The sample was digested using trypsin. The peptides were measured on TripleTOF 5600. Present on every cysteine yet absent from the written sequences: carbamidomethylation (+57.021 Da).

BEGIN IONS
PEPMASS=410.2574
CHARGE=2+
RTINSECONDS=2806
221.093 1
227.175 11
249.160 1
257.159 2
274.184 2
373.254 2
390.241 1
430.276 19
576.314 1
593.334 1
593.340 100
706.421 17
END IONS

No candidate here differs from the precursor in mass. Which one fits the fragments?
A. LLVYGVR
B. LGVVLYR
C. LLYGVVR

Option C: LLYGVVR. Matched b and y ions by option: 4 for A, 1 for B and 7 for C.

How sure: near certain, 99%
Identified fragments: internal-YG 221.093, b2+ 227.175, y2-NH3+ 257.159, y2+ 274.184, y3+ 373.254, b3+ 390.241, y4+ 430.276, y5-NH3+ 576.314, y5+ 593.340, y6+ 706.421